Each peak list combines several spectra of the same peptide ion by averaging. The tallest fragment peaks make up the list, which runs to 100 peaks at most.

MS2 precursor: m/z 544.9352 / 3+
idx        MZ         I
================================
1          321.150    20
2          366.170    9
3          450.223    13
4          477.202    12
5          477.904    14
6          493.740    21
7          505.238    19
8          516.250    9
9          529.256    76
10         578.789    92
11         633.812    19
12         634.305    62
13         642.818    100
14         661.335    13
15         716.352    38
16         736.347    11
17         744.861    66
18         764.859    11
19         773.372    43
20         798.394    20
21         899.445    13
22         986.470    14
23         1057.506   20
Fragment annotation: 505.238 = y(4), 661.335 = y(5), 798.394 = y(6), 899.445 = y(7), 450.223 = y(7)²⁺, 986.470 = y(8), 493.740 = y(8)²⁺, 1057.506 = y(9), 529.256 = y(9)²⁺, 578.789 = y(10)²⁺, 642.818 = y(11)²⁺, 716.352 = y(12)²⁺, 477.904 = y(12)³⁺, 744.861 = y(13)²⁺, 773.372 = y(14)²⁺, 477.202 = b(5), 633.812 = y(11)-H2O²⁺, 634.305 = y(11)-NH3²⁺, 736.347 = y(13)-NH3²⁺, 764.859 = y(14)-NH3²⁺
Leading candidate: SGGFQVASTHRPC[Carbamidomethyl]TK
P(correct): 99%
Other candidates: none found
Mods: carbamidomethylation on C13
Molecular formula: C68H109N23O22S
Calculated monoisotopic mass: 1631.7838 Da
Bonds covered: 11 of 14
Order taken from the database: P12-K15

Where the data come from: The biological material was derived from Zea mays. The experiment used CID for fragmentation.